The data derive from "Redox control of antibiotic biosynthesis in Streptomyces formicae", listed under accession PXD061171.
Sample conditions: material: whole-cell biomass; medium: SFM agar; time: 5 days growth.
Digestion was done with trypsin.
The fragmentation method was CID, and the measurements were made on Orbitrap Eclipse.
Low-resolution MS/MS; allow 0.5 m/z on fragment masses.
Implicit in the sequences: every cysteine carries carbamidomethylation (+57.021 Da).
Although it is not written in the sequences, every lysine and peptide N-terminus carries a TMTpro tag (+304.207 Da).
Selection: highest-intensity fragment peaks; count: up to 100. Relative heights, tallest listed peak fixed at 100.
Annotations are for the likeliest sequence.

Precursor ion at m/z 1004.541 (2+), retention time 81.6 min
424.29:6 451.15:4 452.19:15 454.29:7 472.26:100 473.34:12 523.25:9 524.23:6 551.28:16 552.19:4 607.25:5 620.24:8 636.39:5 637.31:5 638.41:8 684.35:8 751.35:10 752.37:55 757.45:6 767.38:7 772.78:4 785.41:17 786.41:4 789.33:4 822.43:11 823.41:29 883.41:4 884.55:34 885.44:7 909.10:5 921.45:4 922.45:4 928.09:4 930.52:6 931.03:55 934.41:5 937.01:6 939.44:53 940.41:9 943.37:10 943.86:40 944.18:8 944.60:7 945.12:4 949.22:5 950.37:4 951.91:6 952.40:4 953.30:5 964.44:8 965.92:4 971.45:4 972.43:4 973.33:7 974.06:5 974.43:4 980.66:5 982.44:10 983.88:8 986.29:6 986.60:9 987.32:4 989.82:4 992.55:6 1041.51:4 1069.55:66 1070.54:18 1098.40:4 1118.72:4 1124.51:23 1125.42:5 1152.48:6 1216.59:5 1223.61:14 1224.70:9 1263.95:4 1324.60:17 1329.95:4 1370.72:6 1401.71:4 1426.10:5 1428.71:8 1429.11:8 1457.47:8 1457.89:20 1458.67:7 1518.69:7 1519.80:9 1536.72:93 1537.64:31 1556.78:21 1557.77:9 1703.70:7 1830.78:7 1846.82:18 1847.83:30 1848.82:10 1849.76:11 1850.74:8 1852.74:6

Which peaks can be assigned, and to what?
424.29 a1, 452.19 b1, 454.29 y4-H2O, 472.26 y4, 473.34 y4 M+1, 523.25 a2, 551.28 b2, 552.19 b2 M+1, 620.24 b3-H2O, 638.41 b3, 684.35 y6, 757.45 a4, 785.41 y7 or b4, 884.55 b5, 885.44 b5 M+1, 921.45 y9-H2O, 922.45 y9-NH3, 939.44 y9, 940.41 y9 M+1, 992.55 y10-H2O, 1041.51 a7, 1069.55 b7, 1070.54 b7 M+1, 1124.51 y11, 1125.42 y11 M+1, 1223.61 y12 or b9, 1324.60 b10, 1370.72 y13, 1457.89 y14, 1518.69 b12-H2O, 1519.80 b12-NH3, 1536.72 b12, 1537.64 b12 M+1, 1556.78 y15, 1557.77 y15 M+1

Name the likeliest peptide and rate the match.
1. FVSFVNAPGTPDPTVR - very strong

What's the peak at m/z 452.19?
What appears at m/z 452.19 is b1, namely the first residue (F), charge 1+.

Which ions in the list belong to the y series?
y4, y6, y9, y11, y13, y14 and y15.

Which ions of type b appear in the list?
b1, b2, b3, b5, b7, b10 and b12.

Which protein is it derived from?
assimilatory sulfite reductase (ferredoxin) (KY5_2545, A0A291Q7V3), residues 819 to 834.